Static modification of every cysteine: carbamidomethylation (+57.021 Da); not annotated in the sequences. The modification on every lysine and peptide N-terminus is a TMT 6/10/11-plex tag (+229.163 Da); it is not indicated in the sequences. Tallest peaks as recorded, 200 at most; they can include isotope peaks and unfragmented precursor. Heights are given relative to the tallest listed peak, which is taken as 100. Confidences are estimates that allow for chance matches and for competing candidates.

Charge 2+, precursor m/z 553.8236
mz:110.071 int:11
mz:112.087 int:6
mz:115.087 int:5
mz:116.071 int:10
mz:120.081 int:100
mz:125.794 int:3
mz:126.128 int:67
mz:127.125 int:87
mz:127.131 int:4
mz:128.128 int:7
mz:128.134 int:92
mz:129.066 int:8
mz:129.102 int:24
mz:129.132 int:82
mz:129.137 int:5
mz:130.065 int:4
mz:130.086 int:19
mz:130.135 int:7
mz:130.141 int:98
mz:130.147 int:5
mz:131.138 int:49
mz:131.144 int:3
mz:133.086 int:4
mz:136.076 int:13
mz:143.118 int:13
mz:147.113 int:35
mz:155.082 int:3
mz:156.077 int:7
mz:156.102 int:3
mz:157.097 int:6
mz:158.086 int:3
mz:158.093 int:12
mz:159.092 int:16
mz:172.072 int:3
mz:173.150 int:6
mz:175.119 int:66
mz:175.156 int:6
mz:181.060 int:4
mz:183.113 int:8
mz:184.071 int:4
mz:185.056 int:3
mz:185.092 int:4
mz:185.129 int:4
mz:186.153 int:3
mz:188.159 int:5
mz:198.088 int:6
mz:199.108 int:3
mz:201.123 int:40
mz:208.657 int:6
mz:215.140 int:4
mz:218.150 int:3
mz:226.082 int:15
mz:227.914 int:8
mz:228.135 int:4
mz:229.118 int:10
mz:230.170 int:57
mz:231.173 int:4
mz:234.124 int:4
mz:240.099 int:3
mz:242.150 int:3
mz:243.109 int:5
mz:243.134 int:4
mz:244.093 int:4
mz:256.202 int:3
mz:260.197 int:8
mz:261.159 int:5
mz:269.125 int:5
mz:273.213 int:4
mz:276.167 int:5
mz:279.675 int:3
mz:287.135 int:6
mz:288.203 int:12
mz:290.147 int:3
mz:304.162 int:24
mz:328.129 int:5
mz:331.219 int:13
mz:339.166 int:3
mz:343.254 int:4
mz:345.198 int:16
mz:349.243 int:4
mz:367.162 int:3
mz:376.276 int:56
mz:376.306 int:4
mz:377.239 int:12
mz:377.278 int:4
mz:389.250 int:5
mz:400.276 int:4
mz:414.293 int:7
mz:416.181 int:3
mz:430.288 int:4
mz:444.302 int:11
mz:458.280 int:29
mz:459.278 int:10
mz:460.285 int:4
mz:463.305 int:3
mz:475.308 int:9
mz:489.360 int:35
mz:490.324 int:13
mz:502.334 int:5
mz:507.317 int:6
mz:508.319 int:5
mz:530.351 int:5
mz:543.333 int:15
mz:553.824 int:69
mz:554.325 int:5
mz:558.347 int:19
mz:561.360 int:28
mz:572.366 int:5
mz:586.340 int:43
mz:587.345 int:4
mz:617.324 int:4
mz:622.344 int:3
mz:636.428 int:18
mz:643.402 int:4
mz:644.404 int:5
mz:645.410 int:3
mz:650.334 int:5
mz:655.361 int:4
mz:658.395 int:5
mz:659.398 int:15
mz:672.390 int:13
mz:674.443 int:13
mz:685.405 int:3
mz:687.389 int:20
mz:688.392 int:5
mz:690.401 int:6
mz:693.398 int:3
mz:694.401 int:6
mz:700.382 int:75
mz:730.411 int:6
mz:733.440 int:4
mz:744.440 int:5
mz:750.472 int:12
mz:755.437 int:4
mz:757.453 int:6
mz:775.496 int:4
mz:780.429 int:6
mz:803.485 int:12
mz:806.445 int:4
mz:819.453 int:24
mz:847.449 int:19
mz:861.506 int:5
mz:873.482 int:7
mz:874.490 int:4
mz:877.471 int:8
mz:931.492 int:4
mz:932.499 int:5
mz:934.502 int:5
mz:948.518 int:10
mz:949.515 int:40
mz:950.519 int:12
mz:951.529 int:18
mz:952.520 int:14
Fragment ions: 120.08 [imm. F], 130.14 [reporter ion], 128.13 [reporter ion], 127.13 [reporter ion], 129.13 [reporter ion], 553.82 [precursor++], 126.13 [reporter ion], 175.12 [y1], 230.17 [whole tag], 131.14 [reporter ion], 561.36 [b3], 304.16 [y2], 674.44 [b4], 490.32 [b2], 803.49 [b5], 377.24 [b1], 158.09 [y1-NH3], 128.13 [reporter ion], 130.14 [reporter ion], 730.41 [y6], 287.14 [y2-NH3], 112.09 [imm. R-NH3], 130.15 [reporter ion], 129.14 [reporter ion], 554.33 [precursor++ isotope], 349.24 [a1], 775.50 [a5], 231.17 [whole tag isotope], 617.32 [y5], 127.13 [reporter ion], 416.18 [y3-NH3], 131.14 [reporter ion]
Rank 1: FLALEER (98%)
Modifications: only the fixed ones
Molecular formula: C48[13C]4H84N11[15N]O14
Monoisotopic mass: 1105.6334 Da
Mass error: -0.7 ppm
Backbone bonds with an ion: 6 of 6
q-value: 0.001
Neutral mass: 1105.633 Da
Order not shown by the fragments: none

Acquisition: The material is from Homo sapiens. Conditions of this sample: strain: HEK293; material: cell lysate; treatment: anti-myc co-immunoprecipitation (PMP22 bait); extract: anti-myc immunoprecipitate; method: TMT 6-plex, MudPIT LC-MS/MS. Protein digestion was performed with trypsin. Fragmentation by HCD.